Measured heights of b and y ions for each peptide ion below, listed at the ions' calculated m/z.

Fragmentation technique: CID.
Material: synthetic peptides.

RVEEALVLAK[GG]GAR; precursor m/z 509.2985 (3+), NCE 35
175.1190 | 10 "y1"; 246.1561 | 8 "y2"; 257.6346 | 3 "b4^2"; 273.1613 | 4 "y4^2"; 293.1532 | 2 "b5^2"; 303.1775 | 66 "y3"; 308.6799 | 17 "y5^2"; 349.6952 | 13 "b6^2"; 365.2219 | 61 "y6^2"; 385.2194 | 5 "b3";
399.2294 | 43 "b7^2"; 414.7561 | 29 "y7^2"; 455.7715 | 37 "b8^2"; 471.2982 | 45 "y8^2"; 491.2900 | 33 "b9^2"; 514.2620 | 8 "b4"; 545.3154 | 51 "y4"; 571.3380 | 1 "y10^2"; 585.2991 | 30 "b5"; 612.3589 | 7 "b10^2";
616.3525 | 80 "y5"; 640.8697 | 4 "b11^2"; 676.3882 | 6 "b12^2"; 685.3936 | 2 "y12^2"; 698.3832 | 73 "b6"; 729.4366 | 60 "y6"; 797.4516 | 100 "b7"; 828.5050 | 9 "y7"; 910.5356 | 25 "b8"; 981.5728 | 11 "b9"

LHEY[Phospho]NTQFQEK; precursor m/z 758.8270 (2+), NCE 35
251.1503 | 31 "b2"; 276.1554 | 7 "y2"; 369.1364 | 1 "b5^2"; 380.1928 | 16 "b3"; 404.2140 | 6 "y3"; 419.6602 | 1 "b6^2"; 551.2824 | 27 "y4"; 557.2237 | 2 "b8^2"; 623.2225 | 9 "b4"; 679.3409 | 9 "y5";
685.7743 | 5 "b10^2"; 702.2850 | 100 "y10^2"; 737.2654 | 10 "b5"; 780.3887 | 12 "y6"; 838.3131 | 5 "b6"; 894.4316 | 14 "y7"; 966.3717 | 25 "b7"; 1113.4401 | 21 "b8"; 1137.4612 | 33 "y8"; 1241.4987 | 17 "b9";
1266.5038 | 75 "y9"; 1370.5413 | 14 "b10"

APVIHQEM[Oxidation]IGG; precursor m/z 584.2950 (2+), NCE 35
169.0972 | 2 "b2"; 246.1448 | 10 "y3"; 268.1656 | 3 "b3"; 381.2496 | 5 "b4"; 388.2085 | 1 "b7^2"; 393.1802 | 5 "y4"; 461.7262 | 67 "b8^2"; 500.2500 | 5 "y9^2"; 518.3085 | 100 "b5"; 522.2228 | 2 "y5";
546.7789 | 76 "b10^2"; 548.7764 | 13 "y10^2"; 646.3671 | 6 "b6"; 650.2814 | 5 "y6"; 775.4097 | 11 "b7"; 787.3403 | 13 "y7"; 900.4244 | 7 "y8"; 922.4451 | 44 "b8"; 999.4928 | 5 "y9"; 1035.5292 | 4 "b9"

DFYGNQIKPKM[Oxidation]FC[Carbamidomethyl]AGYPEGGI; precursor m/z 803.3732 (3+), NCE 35
263.1026 | 2 "b2"; 426.1660 | 2 "b3"; 472.2402 | 37 "y5"; 597.2303 | 1 "b5"; 635.3035 | 3 "y6"; 673.2994 | 5 "y12^2"; 692.3250 | 4 "y7"; 721.8258 | 8 "y13^2"; 725.2889 | 5 "b6"; 743.3634 | 3 "b12^2";
763.3621 | 4 "y8"; 785.8733 | 19 "y14^2"; 823.3787 | 3 "b13^2"; 838.3730 | 18 "b7"; 842.4153 | 7 "y15^2"; 858.8973 | 7 "b14^2"; 887.4080 | 6 "b15^2"; 906.4446 | 2 "y16^2"; 923.3928 | 2 "y9"; 963.4661 | 2 "y17^2";
966.4680 | 5 "b8"; 968.9396 | 100 "b16^2"; 991.9768 | 17 "y18^2"; 1017.4661 | 3 "b17^2"; 1073.5084 | 24 "y19^2"; 1081.9873 | 26 "b18^2"; 1110.4980 | 12 "b19^2"; 1139.0088 | 25 "b20^2"

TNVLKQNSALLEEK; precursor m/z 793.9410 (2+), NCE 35
276.1554 | 10 "y2"; 315.1663 | 42 "b3"; 405.1980 | 15 "y3"; 428.2504 | 17 "b4"; 478.7616 | 12 "b9^2"; 516.2720 | 1 "y9^2"; 518.2820 | 29 "y4"; 535.3036 | 3 "b10^2"; 556.3453 | 6 "b5"; 580.3195 | 16 "y10^2";
591.8457 | 2 "b11^2"; 631.3661 | 19 "y5"; 636.8615 | 34 "y11^2"; 656.3670 | 2 "b12^2"; 684.4039 | 22 "b6"; 686.3958 | 45 "y12^2"; 702.4033 | 17 "y6"; 720.8883 | 4 "b13^2"; 743.4172 | 6 "y13^2"; 798.4468 | 2 "b7";
885.4789 | 10 "b8"; 903.4782 | 51 "y8"; 956.5160 | 9 "b9"; 1031.5367 | 100 "y9"; 1069.6000 | 21 "b10"; 1159.6317 | 78 "y10"; 1182.6841 | 23 "b11"; 1272.7158 | 36 "y11"; 1311.7267 | 31 "b12"; 1371.7842 | 5 "y12";
1440.7693 | 13 "b13"

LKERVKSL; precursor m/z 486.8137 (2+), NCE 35
219.1339 | 18 "y2"; 242.1863 | 10 "b2"; 347.2289 | 6 "y3"; 371.2289 | 8 "b3"; 377.7503 | 60 "b6^2"; 421.2664 | 37 "b7^2"; 430.2716 | 100 "y7^2"; 446.2973 | 4 "y4"; 527.3300 | 5 "b4"; 602.3984 | 13 "y5";
626.3984 | 10 "b5"; 731.4410 | 69 "y6"; 754.4934 | 46 "b6"; 859.5359 | 5 "y7"

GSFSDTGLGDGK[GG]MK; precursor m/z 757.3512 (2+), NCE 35
278.1533 | 7 "y2"; 292.1292 | 2 "b3"; 379.1612 | 5 "b4"; 431.7262 | 3 "y7^2"; 494.1881 | 8 "b5"; 510.7608 | 5 "y9^2"; 520.2912 | 6 "y3"; 568.2742 | 3 "y10^2"; 577.3126 | 70 "y4"; 595.2358 | 17 "b6";
611.7902 | 31 "y11^2"; 618.7782 | 1 "b12^2"; 652.2573 | 8 "b7"; 684.2985 | 3 "b13^2"; 685.3245 | 41 "y12^2"; 692.3396 | 27 "y5"; 728.8405 | 26 "y13^2"; 749.3610 | 100 "y6"; 765.3414 | 8 "b8"; 822.3629 | 5 "b9";
862.4451 | 30 "y7"; 919.4666 | 78 "y8"; 937.3898 | 14 "b10"; 994.4113 | 2 "b11"; 1020.5143 | 54 "y9"; 1135.5413 | 24 "y10"; 1222.5732 | 16 "y11"; 1236.5491 | 11 "b12"; 1367.5896 | 12 "b13"; 1369.6416 | 1 "y12"

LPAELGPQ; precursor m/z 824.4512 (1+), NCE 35
244.1292 | 22 "y2"; 282.1812 | 3 "b3"; 301.1506 | 18 "y3"; 411.2238 | 66 "b4"; 414.2347 | 36 "y4"; 524.3079 | 84 "b5"; 543.2773 | 12 "y5"; 581.3293 | 100 "b6"; 614.3144 | 7 "y6"; 678.3821 | 12 "b7";
711.3672 | 29 "y7"

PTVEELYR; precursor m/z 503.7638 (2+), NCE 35
175.1190 | 4 "y1"; 199.1077 | 21 "b2"; 298.1761 | 4 "b3"; 338.1823 | 13 "y2"; 404.7136 | 1 "y6^2"; 427.2187 | 11 "b4"; 451.2664 | 15 "y3"; 455.2375 | 1 "y7^2"; 556.2613 | 5 "b5"; 580.3090 | 31 "y4";
669.3454 | 5 "b6"; 709.3515 | 65 "y5"; 808.4199 | 100 "y6"; 832.4087 | 2 "b7"; 909.4677 | 37 "y7"

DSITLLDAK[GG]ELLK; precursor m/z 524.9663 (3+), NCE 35
203.0663 | 4 "b2"; 260.1969 | 2 "y2"; 316.1503 | 2 "b3"; 373.2809 | 2 "y3"; 408.2529 | 7 "y6^2"; 417.1980 | 2 "b4"; 465.7664 | 8 "y7^2"; 502.3235 | 4 "y4"; 536.2877 | 1 "b9^2"; 578.8505 | 17 "y9^2";
600.8090 | 1 "b10^2"; 629.3743 | 100 "y10^2"; 643.3661 | 2 "b6"; 657.3510 | 2 "b11^2"; 685.9163 | 64 "y11^2"; 713.8930 | 1 "b12^2"; 729.4323 | 4 "y12^2"; 744.4614 | 2 "y5"; 758.3931 | 1 "b7"; 815.4985 | 2 "y6";
930.5255 | 1 "y7"

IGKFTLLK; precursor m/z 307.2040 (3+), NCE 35
147.1128 | 1 "y1"; 260.1969 | 5 "y2"; 274.1656 | 1 "b5^2"; 299.2078 | 2 "b3"; 330.7076 | 1 "b6^2"; 373.2809 | 4 "y3"; 375.2496 | 2 "y6^2"; 403.7604 | 100 "y7^2"; 621.3970 | 1 "y5"

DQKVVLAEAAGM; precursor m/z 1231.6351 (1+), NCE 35
471.2562 | 3 "b4"; 570.3246 | 7 "b5"; 662.3178 | 2 "y7"; 683.4086 | 14 "b6"; 754.4457 | 21 "b7"; 761.3862 | 3 "y8"; 883.4883 | 24 "b8"; 954.5255 | 45 "b9"; 988.5496 | 4 "y10"; 1025.5626 | 100 "b10";
1082.5841 | 43 "b11"; 1116.6082 | 28 "y11"

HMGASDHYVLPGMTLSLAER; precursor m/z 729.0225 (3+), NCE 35
269.1067 | 5 "b2"; 300.1158 | 2 "b6^2"; 326.1281 | 1 "b3"; 368.6452 | 13 "b7^2"; 375.1987 | 5 "y3"; 397.1653 | 2 "b4"; 450.1769 | 35 "b8^2"; 460.7471 | 1 "y8^2"; 484.1973 | 3 "b5"; 488.2827 | 5 "y4";
499.7111 | 100 "b9^2"; 537.7842 | 59 "y10^2"; 556.2531 | 72 "b10^2"; 575.3148 | 15 "y5"; 594.3263 | 17 "y11^2"; 599.2242 | 6 "b6"; 604.7795 | 7 "b11^2"; 633.2902 | 12 "b12^2"; 643.8605 | 3 "y12^2"; 688.3988 | 11 "y6";
698.8105 | 10 "b13^2"; 736.2831 | 6 "b7"; 749.3343 | 6 "b14^2"; 789.4465 | 13 "y7"; 793.9216 | 2 "y14^2"; 805.8763 | 59 "b15^2"; 849.3923 | 10 "b16^2"; 851.4351 | 1 "y15^2"; 894.9511 | 2 "y16^2"; 899.3464 | 5 "b8";
905.9344 | 6 "b17^2"; 920.4870 | 7 "y8"; 930.4697 | 1 "y17^2"; 941.4529 | 2 "b18^2"; 958.9803 | 17 "y18^2"; 977.5084 | 9 "y9"; 998.4149 | 13 "b9"; 1005.9742 | 2 "b19^2"; 1024.5006 | 4 "y19^2"; 1074.5612 | 96 "y10";
1111.4989 | 29 "b10"; 1187.6453 | 15 "y11"; 1286.7137 | 6 "y12"